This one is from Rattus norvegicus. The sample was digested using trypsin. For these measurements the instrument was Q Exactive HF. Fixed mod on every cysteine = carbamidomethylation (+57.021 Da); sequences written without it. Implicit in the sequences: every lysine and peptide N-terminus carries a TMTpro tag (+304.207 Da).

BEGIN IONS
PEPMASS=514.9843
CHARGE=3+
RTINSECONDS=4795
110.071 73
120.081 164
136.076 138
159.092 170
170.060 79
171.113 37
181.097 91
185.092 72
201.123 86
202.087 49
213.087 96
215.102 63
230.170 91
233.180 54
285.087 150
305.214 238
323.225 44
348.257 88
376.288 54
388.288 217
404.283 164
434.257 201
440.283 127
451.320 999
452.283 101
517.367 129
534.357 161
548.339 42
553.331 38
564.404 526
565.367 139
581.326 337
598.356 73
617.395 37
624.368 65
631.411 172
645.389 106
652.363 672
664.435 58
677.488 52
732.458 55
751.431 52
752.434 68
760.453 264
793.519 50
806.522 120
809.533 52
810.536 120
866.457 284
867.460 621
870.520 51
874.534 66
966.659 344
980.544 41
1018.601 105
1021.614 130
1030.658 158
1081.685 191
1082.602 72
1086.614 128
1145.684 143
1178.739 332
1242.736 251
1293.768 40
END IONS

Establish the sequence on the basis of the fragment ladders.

For the precursor at m/z 514.9843 in charge state 3+, the neutral mass is 1541.931 Da.

The y series goes from the C-terminus, and its starting value is water plus a proton (19.018):
y1 451.320: +432.302 = K(+304.21)
y2 564.404: +113.084 = L/I
y3 677.488: +113.084 = L/I
From the final y ion to the full peptide (MH+): 865.45 = an unread stretch

b series, N-terminal end first, starting from the mass of a proton (1.007):
b1 434.257: +433.250 = E with the terminal +304.21
b2 581.326: +147.069 = F
b3 652.363: +71.037 = A
b4 751.431: +99.068 = V
b5 866.457: +115.026 = D
Last b ion to whole peptide (MH+, less water): 658.47 = an unread stretch

The match is the peptide EFAVDIIK. Its calculated mass is 1541.931 Da. The mass differences alone cannot distinguish L from I.

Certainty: 99%
Peaks accounted for:
mz,ion
120.081,immonium F
305.214,tag ion
434.257,b1+
451.320,y1+
553.331,a2+
564.404,y2+
581.326,b2+
624.368,a3+
652.363,b3+
677.488,y3+
751.431,b4+
866.457,b5+